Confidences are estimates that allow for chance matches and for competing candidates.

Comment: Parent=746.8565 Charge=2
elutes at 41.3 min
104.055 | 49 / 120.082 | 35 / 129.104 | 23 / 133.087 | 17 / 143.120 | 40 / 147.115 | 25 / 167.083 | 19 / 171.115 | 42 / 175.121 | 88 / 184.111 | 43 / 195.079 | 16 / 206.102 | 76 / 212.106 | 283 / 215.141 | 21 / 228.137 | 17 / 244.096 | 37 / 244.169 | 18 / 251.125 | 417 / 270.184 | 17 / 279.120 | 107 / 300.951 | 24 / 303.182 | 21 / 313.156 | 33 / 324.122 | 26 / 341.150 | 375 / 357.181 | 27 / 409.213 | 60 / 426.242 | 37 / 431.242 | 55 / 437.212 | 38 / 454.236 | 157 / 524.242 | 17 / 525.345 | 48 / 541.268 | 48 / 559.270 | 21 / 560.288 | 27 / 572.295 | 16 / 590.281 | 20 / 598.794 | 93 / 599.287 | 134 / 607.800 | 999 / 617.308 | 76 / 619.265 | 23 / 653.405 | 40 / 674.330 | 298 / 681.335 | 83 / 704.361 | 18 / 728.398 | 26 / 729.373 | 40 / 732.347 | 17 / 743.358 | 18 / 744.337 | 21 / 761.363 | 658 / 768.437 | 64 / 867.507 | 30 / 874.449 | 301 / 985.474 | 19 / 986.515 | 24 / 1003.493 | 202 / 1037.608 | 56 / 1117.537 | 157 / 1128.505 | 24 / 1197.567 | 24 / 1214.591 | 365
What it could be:
- MFPNELSGGEQQR	99%
Modifications: none
Chemical formula: C62H97N19O22S
Share of listed intensity explained: 82%
Cleavages seen: 12 of 12
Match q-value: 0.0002
From protein: Cell division ATP-binding protein FtsE (ftsE, A0AAW9JU31)
Location: 133-145
Species: Carnobacterium maltaromaticum
Order not fixed by the main ion series: none
Identified fragments: 104.055 is immonium M | 120.082 is immonium F | 175.121 is y1 | 184.111 is internal PN-CO | 212.106 is internal PN | 244.096 is internal NE | 251.125 is a2 | 279.120 is b2 | 303.182 is y2 | 341.150 is internal PNE | 357.181 is internal NEL | 431.242 is y3 | 454.236 is internal PNEL | 541.268 is internal PNELS | 559.270 is y10++ | 560.288 is y4 | 598.794 is y11-H2O++ | 607.800 is y11++ | 617.308 is y5 | 619.265 is b5 | 674.330 is y6 | 681.335 is y12++ | 732.347 is b6 | 743.358 is y7-H2O | 744.337 is y7-NH3 | 761.363 is y7 | 874.449 is y8 | 985.474 is y9-H2O | 1003.493 is y9 | 1117.537 is y10 | 1197.567 is y11-NH3 | 1214.591 is y11

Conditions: Peptides were generated by digestion with trypsin. Instrument and fragmentation method: Q Exactive HF-X, HCD.